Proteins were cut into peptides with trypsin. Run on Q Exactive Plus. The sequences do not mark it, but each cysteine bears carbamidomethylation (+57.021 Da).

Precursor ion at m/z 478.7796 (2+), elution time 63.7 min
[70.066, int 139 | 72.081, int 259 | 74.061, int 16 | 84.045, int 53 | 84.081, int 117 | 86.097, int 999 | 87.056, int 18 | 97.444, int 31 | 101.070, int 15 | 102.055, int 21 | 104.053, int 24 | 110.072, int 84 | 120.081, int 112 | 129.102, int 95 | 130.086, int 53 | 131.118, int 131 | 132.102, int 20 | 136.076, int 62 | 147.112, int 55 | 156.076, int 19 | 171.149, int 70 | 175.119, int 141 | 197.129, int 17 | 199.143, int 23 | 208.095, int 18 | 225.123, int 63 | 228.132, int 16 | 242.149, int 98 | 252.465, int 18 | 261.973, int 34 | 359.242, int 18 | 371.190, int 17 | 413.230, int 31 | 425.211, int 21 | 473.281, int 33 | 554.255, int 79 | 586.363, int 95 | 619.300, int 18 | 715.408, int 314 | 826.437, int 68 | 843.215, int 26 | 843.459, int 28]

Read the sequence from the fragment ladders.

The precursor ion (m/z 478.7796, charge 2+) has a neutral mass of 955.545 Da.

We read the y series from the C-terminus, starting from water plus a proton (19.018):
y1 175.119: +156.101 = R
y3 359.242: +184.123 = a gap that could be A + L/I
y4 473.281: +114.039 = N
y5 586.363: +113.082 = L/I
y6 715.408: +129.045 = E
y7 843.459: +128.051 = Q
How far from the last y ion to MH+? 113.09 = L/I

For the b series, read from the N-terminus and start from a proton (1.007):
b2 242.149: +241.142 = a gap that could be L/I + Q
b3 371.190: +129.041 = E

Combined: LQELN<184.123>R. These steps give only the mass of each gap. Read L as L or I.

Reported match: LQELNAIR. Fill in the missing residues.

184.123 = AI (calculated 184.121)
Total: 955.545 Da calculated, 955.545 Da from the precursor.

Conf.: 99%
What each peak is: immonium L/I (86.097); y6+ (715.408); y1+ (175.119); b2+ (242.149); y5+ (586.363); y7-NH3+ (826.437); b2-NH3+ (225.123); immonium E-H2O (84.045); y4+ (473.281); y7-H2O++ (413.230); y7+ (843.459); immonium E (102.055); immonium N (87.056); y3+ (359.242); b3+ (371.190); LN internal (228.132); immonium Q (101.070)